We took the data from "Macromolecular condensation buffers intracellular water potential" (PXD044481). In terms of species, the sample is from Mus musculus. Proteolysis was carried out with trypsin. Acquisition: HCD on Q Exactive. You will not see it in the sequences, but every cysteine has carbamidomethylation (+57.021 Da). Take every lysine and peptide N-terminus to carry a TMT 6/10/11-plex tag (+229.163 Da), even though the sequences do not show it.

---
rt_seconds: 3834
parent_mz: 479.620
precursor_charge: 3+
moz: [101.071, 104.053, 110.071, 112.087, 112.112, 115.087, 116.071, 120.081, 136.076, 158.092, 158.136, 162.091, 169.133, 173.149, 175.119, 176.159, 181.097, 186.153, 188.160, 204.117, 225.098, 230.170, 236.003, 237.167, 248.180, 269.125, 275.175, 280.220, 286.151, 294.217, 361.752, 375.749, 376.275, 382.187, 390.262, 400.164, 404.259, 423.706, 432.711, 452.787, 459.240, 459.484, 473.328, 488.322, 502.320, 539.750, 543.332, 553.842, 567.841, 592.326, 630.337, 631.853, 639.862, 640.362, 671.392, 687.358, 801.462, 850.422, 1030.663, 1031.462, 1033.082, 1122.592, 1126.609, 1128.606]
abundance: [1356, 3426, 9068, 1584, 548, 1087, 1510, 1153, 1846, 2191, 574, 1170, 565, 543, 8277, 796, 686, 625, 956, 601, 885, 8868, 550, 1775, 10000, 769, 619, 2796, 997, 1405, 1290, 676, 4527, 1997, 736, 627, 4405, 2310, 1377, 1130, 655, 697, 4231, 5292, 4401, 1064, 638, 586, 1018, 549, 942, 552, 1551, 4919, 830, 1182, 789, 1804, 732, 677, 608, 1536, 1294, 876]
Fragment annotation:
| m/z | ion |
|---|---|
| 230.170 | whole tag |
| 175.119 | y1+ |
| 404.259 | b3++ |
| 502.320 | b5++ |
| 104.053 | imm M |
| 158.092 | y1-NH3+ |
| 136.076 | imm Y |
| 850.422 | y7+ |
| 112.087 | imm R-NH3 |
| 294.217 | b1++ |
| 101.071 | imm Q |
| 687.358 | y6+ |
| 452.787 | b4++ |
| 567.841 | b6++ |
| 286.151 | y2-NH3+ |
| 630.337 | y5+ |
| 375.749 | b2++ |
Likeliest peptide: KYGPVMQR
Est. probability: 99%
Also possible: none
Modified residues: only the fixed ones; Elemental formula: C59[13C]8H111N15[15N]2O15S; Theoretical neutral mass: 1435.8375 Da; Matched intensity: 37%; Backbone bonds with an ion: 7 of 7; Protein: Nck-associated protein 1 (Nckap1, P28660); Position in protein: 421-428; Species: Mus musculus; Order not fixed by the main ion series: none